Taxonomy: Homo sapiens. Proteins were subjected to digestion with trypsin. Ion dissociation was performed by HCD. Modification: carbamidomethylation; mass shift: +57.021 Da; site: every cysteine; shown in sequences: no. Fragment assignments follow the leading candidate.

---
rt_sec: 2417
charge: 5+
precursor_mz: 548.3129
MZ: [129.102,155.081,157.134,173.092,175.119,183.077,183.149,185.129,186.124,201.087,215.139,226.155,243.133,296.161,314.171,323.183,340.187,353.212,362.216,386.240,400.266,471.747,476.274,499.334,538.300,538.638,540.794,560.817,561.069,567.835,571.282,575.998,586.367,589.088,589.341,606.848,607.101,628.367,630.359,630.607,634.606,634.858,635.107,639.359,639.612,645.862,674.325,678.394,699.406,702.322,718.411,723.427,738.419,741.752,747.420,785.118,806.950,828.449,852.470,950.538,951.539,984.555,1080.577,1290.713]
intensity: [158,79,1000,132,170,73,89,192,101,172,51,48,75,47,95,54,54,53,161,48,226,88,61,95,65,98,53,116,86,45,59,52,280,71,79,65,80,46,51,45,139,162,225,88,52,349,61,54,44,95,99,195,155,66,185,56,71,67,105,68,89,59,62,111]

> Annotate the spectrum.
175.119 y1 +R | 400.266 y3 +PK | 499.334 y4 +V | 586.367 y5 +S | 723.427 y6 +H | 362.216 y6++ | 852.470 y7 +E | 951.539 y8 +V | 476.274 y8++ | 1080.577 y9 +E | 540.794 y9++ | 1290.713 y11 +PI | 645.862 y11++ | 738.419 y13++ +GK | 806.950 y14++ +H | 538.300 y14+++ | 575.998 y15+++ +L | 984.555 y17++ +IE | 699.406 y18+++ +K | 718.411 y19+++ +G | 747.420 y20+++ +S | 785.118 y21+++ +L | 185.129 b2 +AI | 314.171 b3 +E | 353.212 y6-H2O++ | 296.161 b3-H2O | 157.134 a2 | 173.092 int(EA-CO) | 183.077 int(EA-H2O) | 186.124 int(GK) | 201.087 int(EA) | 215.139 int(IE-CO) | 226.155 int(KP) | 243.133 int(IE) | 323.183 int(HGK) | 340.187 int(PIE) | 386.240 int(LSGK) | 538.638 y14+++ iso1

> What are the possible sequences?
1. AIEALSGKIELHGKPIEVEHSVPKR [0.99]

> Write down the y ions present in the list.
y1, y3, y4, y5, y6, y7, y8, y9, y11, y13, y14, y15, y17, y18, y19, y20 and y21.

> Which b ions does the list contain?
b2 and b3.

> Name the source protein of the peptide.
Insulin-like growth factor 2 mRNA-binding protein 3 (IGF2BP3, O00425), residues 53 to 77.